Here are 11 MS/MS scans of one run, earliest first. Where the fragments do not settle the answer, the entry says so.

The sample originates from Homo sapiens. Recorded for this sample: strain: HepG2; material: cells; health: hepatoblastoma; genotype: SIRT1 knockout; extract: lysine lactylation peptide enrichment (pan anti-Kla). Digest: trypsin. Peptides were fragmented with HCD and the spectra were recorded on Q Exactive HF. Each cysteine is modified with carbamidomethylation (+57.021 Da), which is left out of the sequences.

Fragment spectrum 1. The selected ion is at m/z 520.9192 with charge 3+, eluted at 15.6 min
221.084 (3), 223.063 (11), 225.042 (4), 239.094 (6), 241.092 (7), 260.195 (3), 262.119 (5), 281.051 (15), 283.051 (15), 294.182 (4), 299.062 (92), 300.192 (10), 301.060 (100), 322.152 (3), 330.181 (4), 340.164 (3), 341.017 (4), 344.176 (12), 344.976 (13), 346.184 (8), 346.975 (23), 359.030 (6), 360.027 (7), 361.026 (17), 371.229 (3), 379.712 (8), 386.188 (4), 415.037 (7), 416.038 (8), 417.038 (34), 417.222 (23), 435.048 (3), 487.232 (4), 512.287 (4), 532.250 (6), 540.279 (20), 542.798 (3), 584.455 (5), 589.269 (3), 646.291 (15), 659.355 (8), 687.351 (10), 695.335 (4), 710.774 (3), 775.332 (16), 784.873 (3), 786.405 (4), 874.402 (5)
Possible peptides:
1. K(+72.02)TTHFVEGGDAGNR	favoured
Matched peaks: 322.152 = int(TTH-H2O), 340.164 = int(TTH), 344.176 = b(5)(2+), 346.184 = y(3), 386.188 = b(3)-NH3, 417.222 = y(4), 487.232 = int(TTHF), 532.250 = y(5), 540.279 = b(4), 589.269 = y(6), 646.291 = y(7), 659.355 = a(5), 687.351 = b(5), 775.332 = y(8), 874.402 = y(9)

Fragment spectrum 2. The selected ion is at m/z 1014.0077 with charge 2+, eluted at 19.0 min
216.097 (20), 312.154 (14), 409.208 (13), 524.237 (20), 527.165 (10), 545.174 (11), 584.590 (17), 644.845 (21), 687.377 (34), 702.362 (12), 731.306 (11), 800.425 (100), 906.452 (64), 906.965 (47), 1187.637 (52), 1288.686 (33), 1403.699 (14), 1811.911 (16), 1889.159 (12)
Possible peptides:
1. SQPDPVDTPTSSKPQSK(+72.02)R	uncertain
Matched peaks: 216.097 = b(2), 312.154 = int(DPV), 409.208 = int(PDPV), 524.237 = int(PDPVD), 644.845 = y(11)(2+), 687.377 = y(5), 702.362 = y(12)(2+), 800.425 = y(14)(2+), 906.452 = y(16)(2+), 1187.637 = y(10), 1288.686 = y(11), 1403.699 = y(12), 1811.911 = y(16)

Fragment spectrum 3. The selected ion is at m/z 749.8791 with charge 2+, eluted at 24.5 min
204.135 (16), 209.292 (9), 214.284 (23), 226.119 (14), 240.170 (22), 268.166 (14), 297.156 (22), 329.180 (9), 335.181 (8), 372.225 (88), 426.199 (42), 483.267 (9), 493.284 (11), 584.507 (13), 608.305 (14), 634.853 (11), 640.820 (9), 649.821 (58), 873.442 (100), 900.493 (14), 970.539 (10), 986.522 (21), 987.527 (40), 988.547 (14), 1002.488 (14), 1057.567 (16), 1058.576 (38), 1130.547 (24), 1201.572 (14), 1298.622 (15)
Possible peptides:
1. SIPAGAEPGEK(+72.02)GSAR	outside chance
Matched peaks: 226.119 = int(PAG), 297.156 = int(PAGA), 426.199 = int(PAGAE), 608.305 = b(7)-H2O, 640.820 = y(13)-H2O(2+), 649.821 = y(13)(2+), 873.442 = y(8), 1002.488 = y(9), 1130.547 = y(11), 1201.572 = y(12), 1298.622 = y(13)

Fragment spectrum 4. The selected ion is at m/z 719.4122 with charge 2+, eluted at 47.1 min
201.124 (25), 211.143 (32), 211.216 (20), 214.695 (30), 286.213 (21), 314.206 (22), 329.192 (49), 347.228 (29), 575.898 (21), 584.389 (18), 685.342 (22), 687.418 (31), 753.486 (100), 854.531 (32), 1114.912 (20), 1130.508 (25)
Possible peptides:
1. SLVM(+15.99)HTPPVLK(+72.02)K	outside chance
Matched peaks: 201.124 = b(2), 286.213 = int(LK(+72.02)-CO), 314.206 = int(LK(+72.02)), 347.228 = y(2), 685.342 = b(6), 753.486 = y(6), 854.531 = y(7)

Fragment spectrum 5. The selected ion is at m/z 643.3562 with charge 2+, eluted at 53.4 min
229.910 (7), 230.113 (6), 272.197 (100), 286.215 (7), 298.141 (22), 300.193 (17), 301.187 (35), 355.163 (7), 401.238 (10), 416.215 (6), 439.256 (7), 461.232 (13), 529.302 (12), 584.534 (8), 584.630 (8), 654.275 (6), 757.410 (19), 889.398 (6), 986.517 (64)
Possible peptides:
1. K(+72.02)VTQLDLDGPK	favoured
Matched peaks: 230.113 = int(TQ), 272.197 = a(2), 300.193 = b(2), 301.187 = y(3), 401.238 = b(3), 416.215 = y(4), 529.302 = b(4), 757.410 = b(6), 986.517 = y(9)

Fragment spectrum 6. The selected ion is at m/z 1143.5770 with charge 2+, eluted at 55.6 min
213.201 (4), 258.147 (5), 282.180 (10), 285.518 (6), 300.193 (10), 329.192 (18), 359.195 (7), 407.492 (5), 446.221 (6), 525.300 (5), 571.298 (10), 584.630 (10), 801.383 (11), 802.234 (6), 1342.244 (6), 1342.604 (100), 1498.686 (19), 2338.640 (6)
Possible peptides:
1. ISVVSATKGVPAGNSDTEGGQPGR picked at isotope +2	probable
Matched peaks: 258.147 = int(VSA), 282.180 = b(3)-H2O, 300.193 = b(3), 329.192 = y(3), 359.195 = int(VSAT), 571.298 = y(6), 801.383 = y(8), 1342.604 = y(14), 1498.686 = y(16)

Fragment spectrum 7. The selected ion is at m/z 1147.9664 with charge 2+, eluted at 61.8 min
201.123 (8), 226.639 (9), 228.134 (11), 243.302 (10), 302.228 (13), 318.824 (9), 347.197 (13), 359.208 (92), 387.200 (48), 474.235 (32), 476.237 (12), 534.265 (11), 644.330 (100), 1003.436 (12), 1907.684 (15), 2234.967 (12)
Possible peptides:
1. K(+72.02)WSLEDDDDDEDDPAEAEK picked at isotope +1	uncertain
Matched peaks: 201.123 = int(SL), 347.197 = y(3), 359.208 = a(2), 387.200 = b(2), 474.235 = b(3), 476.237 = y(4), 644.330 = y(6), 1003.436 = y(9), 1907.684 = y(17)

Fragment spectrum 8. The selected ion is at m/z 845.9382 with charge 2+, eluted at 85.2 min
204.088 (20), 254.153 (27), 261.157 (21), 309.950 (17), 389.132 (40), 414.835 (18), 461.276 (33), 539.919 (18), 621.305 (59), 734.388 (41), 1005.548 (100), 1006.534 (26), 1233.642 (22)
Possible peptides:
1. LASADDIGTLICK(+72.02)NK	uncertain
Matched peaks: 254.153 = b(3)-H2O, 261.157 = y(2), 389.132 = int(SADD), 461.276 = y(3), 621.305 = y(4), 734.388 = y(5), 1005.548 = y(8), 1233.642 = y(10)

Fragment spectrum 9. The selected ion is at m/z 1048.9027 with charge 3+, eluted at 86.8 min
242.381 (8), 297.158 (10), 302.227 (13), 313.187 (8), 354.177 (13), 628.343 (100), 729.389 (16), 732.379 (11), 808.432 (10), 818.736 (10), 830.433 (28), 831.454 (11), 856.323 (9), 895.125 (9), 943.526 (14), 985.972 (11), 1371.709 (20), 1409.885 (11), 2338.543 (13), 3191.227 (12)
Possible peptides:
1. AIQPQAAQGPAAVQQK(+72.02)ITAQQITTPGAQQK picked at isotope +1	uncertain
Matched peaks: 297.158 = int(PQA), 313.187 = b(3), 354.177 = int(QPQ), 628.343 = y(6), 729.389 = y(7), 808.432 = b(8), 830.433 = y(8), 943.526 = y(9), 1371.709 = y(13)

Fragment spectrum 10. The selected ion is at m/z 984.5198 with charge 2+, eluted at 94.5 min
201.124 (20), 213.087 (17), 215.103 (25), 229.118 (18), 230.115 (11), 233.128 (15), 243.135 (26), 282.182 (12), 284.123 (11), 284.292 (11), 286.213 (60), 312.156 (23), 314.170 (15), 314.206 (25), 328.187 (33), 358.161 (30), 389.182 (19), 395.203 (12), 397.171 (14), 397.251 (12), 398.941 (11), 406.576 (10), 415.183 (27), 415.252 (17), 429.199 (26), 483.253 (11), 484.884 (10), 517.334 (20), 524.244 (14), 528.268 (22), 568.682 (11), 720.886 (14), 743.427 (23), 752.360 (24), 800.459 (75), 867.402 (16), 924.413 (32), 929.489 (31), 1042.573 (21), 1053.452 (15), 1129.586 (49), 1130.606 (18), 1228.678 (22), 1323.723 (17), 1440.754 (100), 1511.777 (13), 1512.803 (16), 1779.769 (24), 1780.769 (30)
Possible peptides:
1. VDIEAPDVSLEGPEGK(+72.02)LK	uncertain
2. VDIEAPDVSLEGPEGKLK(+72.02)	outside chance
The fragments leave the site open.
Matched peaks (top candidate): 215.103 = b(2), 284.123 = int(APD), 312.156 = int(PDV), 314.170 = int(IEA), 328.187 = b(3), 358.161 = int(DIE), 429.199 = int(DIEA), 517.334 = y(4), 528.268 = b(5), 720.886 = y(13)(2+), 743.427 = y(6), 800.459 = y(7), 929.489 = y(8), 1042.573 = y(9), 1228.678 = y(11), 1440.754 = y(13), 1511.777 = y(14)

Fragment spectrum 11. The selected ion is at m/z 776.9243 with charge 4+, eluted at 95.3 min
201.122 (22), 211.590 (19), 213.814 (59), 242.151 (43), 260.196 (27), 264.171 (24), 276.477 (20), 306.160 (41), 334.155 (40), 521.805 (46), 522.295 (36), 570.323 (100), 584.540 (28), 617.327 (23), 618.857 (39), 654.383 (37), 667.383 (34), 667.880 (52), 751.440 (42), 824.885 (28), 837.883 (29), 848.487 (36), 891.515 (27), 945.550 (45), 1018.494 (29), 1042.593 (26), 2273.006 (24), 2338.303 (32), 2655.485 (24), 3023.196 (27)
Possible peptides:
1. LGAAK(+72.02)GALHPGCFAPLHPPPPPPPPPAELK picked at isotope +1	uncertain
Matched peaks: 242.151 = b(3), 260.196 = y(2), 521.805 = y(10)(2+), 570.323 = b(6), 618.857 = y(12)(2+), 654.383 = y(6), 667.383 = y(13)(2+), 667.880 = y(13)(2+) isotope, 751.440 = y(7), 848.487 = y(8), 891.515 = b(9), 945.550 = y(9), 1042.593 = y(10)